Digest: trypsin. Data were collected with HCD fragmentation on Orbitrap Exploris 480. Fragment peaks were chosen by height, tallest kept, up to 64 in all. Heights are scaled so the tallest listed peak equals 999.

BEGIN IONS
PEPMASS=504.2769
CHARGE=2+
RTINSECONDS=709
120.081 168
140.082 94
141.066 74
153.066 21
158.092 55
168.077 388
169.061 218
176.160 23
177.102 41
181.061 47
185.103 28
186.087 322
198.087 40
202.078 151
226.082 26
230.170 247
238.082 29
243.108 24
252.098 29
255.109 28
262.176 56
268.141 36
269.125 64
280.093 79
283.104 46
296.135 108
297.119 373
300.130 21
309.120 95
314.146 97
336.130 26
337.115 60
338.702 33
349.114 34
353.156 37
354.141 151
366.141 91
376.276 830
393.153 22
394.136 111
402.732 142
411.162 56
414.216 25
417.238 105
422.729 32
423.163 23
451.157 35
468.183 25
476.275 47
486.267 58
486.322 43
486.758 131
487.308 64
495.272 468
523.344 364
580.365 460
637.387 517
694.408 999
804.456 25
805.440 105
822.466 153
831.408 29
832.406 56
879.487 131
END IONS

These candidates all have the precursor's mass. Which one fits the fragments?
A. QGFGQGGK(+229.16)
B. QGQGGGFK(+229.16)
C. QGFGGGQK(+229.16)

B. Count of matched b and y ions: 4 for A, 9 for B and 4 for C.

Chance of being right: 99%
Fragment annotation: {"376.276": "y1 +K(+229.16)", "523.344": "y2 +F", "580.365": "y3 +G", "637.387": "y4 +G", "694.408": "y5 +G", "822.466": "y6 +Q", "879.487": "y7 +G", "186.087": "b2 +QG", "314.146": "b3 +Q", "805.440": "y6-NH3", "168.077": "b2-H2O", "169.061": "b2-NH3", "296.135": "b3-H2O", "297.119": "b3-NH3", "353.156": "b4-H2O", "354.141": "b4-NH3", "411.162": "b5-NH3", "468.183": "b6-NH3", "158.092": "a2", "495.272": "precursor-H2O²⁺", "243.108": "int(GQG)", "300.130": "int(GQGG)", "120.081": "immonium F", "230.170": "intact tag"}